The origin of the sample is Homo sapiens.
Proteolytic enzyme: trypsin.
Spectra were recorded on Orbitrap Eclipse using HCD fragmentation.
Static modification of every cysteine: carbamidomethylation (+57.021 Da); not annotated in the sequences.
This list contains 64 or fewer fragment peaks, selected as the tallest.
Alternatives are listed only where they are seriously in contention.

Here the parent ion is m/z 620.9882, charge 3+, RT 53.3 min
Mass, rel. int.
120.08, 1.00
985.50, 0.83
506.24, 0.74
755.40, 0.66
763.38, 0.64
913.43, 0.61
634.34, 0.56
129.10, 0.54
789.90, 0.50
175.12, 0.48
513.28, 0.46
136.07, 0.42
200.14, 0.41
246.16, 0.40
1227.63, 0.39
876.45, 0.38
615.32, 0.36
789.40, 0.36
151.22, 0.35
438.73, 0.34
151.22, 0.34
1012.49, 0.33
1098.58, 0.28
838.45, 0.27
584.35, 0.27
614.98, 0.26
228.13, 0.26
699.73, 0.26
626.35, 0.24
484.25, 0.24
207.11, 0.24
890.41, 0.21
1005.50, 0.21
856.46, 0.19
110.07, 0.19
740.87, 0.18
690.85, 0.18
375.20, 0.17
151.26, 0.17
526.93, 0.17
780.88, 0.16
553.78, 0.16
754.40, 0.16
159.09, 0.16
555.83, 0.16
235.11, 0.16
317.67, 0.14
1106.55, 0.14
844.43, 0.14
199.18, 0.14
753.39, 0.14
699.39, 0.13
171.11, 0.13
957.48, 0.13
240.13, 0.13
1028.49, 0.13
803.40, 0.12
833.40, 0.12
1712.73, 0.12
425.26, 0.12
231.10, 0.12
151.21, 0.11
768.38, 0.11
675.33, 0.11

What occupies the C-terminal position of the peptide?
R, that is, arginine.

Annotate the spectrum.
175.12 is y_1, 246.16 is y_2, 375.20 is y_3, 506.24 is y_4, 634.34 is y_5, 317.67 is y_5++, 763.38 is y_6, 876.45 is y_7, 438.73 is y_7++, 1005.50 is y_8, 1106.55 is y_9, 553.78 is y_9++, 513.28 is b_4, 626.35 is b_5, 755.40 is b_6, 856.46 is b_7, 985.50 is b_8, 1098.58 is b_9, 1227.63 is b_10, 838.45 is b_7-H2O, 484.25 is b_8-H2O++, 614.98 is precursor-H2O+++, 615.32 is precursor-NH3+++, 231.10 is internal ET

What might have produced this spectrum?
#1 RIQDLETELEKMEAR, probability 99%

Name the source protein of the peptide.
Hyaluronan mediated motility receptor (HMMR, O75330), residues 104 to 118.

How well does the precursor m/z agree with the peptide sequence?
The calculated value is m/z 620.9876, and the resulting error is +0.9 ppm.